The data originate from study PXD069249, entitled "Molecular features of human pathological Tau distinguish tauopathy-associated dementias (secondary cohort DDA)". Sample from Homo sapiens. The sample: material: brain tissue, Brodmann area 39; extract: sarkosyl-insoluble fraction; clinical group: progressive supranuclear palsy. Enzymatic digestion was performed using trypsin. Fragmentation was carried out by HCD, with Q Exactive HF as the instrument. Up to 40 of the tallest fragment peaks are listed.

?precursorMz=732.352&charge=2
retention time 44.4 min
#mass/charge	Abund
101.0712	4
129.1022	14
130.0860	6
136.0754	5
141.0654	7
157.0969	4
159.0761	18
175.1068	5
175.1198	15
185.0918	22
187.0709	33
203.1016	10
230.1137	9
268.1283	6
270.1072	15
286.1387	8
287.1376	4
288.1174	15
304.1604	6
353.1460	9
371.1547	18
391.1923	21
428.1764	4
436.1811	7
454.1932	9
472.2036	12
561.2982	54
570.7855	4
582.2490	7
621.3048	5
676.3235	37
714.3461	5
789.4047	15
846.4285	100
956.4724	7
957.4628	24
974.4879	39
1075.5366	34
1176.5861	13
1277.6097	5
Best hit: GETTTQGLDGLSER [0.99]
Modifications: none
Formula: C58H98N18O26
Bond coverage: 11 of 13
Neutral mass: 1462.689 Da
Order not fixed by the main ion series: G1-E2, G10-L11
Peak assignments: immonium Q (101.0712) | a2 (159.0761) | int(TT-CO) (175.1068) | y1 (175.1198) | int(TT-H2O) (185.0918) | b2 (187.0709) | int(TT) (203.1016) | int(TQ) (230.1137) | b3-H2O (270.1072) | int(GLD) (286.1387) | y2-NH3 (287.1376) | b3 (288.1174) | y2 (304.1604) | b4-H2O (371.1547) | y3 (391.1923) | b5-H2O (472.2036) | y5 (561.2982) | y6 (676.3235) | y7 (789.4047) | y8 (846.4285) | y9-H2O (956.4724) | y9-NH3 (957.4628) | y9 (974.4879) | y10 (1075.5366) | y11 (1176.5861)